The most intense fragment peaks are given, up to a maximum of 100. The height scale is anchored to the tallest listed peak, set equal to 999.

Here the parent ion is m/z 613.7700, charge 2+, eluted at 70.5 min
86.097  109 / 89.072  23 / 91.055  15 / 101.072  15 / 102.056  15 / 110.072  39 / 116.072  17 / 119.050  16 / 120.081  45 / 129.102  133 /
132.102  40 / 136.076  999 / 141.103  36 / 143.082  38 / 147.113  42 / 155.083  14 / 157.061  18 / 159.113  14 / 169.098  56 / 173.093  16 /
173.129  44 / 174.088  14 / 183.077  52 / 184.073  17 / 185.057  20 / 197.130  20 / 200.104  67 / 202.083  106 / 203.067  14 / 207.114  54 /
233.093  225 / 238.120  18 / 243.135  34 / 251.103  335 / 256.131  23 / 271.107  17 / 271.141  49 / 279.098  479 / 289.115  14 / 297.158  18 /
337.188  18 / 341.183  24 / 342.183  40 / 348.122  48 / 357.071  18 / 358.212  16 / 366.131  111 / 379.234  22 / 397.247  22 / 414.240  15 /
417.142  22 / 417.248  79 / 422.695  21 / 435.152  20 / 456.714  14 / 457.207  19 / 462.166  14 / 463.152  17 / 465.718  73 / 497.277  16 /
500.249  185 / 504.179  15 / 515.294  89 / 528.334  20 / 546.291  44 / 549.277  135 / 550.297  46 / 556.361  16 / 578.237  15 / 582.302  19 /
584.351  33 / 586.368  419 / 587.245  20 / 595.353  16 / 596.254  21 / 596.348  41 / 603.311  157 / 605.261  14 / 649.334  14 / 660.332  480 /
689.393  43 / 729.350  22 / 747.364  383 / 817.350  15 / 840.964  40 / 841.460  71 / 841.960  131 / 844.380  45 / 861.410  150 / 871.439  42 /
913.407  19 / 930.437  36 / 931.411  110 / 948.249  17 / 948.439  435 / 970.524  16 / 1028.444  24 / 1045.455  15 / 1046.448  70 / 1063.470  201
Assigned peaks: 86.097 [L/I immonium] | 102.056 [E immonium] | 132.102 [y1+] | 136.076 [Y immonium] | 174.088 [int SN-CO] | 184.073 [int SN-H2O] | 185.057 [int DS-H2O] | 202.083 [int SN] | 203.067 [int DS] | 243.135 [y2-H2O+] | 251.103 [a2+] | 279.098 [b2+] | 289.115 [int SNS] | 348.122 [b3-H2O+] | 366.131 [b3+] | 417.248 [y3+] | 422.695 [y8-NH3++] | 462.166 [b4-H2O+] | 463.152 [b4-NH3+] | 465.718 [y9-H2O++] | 546.291 [y4+] | 603.311 [y5+] | 605.261 [precursor-NH3++] | 660.332 [y6+] | 729.350 [y7-H2O+] | 747.364 [y7+] | 844.380 [y8-NH3+] | 861.410 [y8+] | 930.437 [y9-H2O+] | 931.411 [y9-NH3+] | 948.439 [y9+] | 1045.455 [y10-H2O+] | 1046.448 [y10-NH3+] | 1063.470 [y10+]
Proposed peptides: {"YDSNSGGEREI": 0.99}
Modifications: none; Monoisotopic mass: 1225.5211 Da; Mass error: +3.5 ppm; Source protein: 26S proteasome regulatory subunit 4 (PSMC1, P62191); Taxon: Homo sapiens; Order taken from the database: R9-E10

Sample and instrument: The sample derives from Homo sapiens. Conditions of this sample: material: glioblastoma cell line cells. Fragmented by HCD.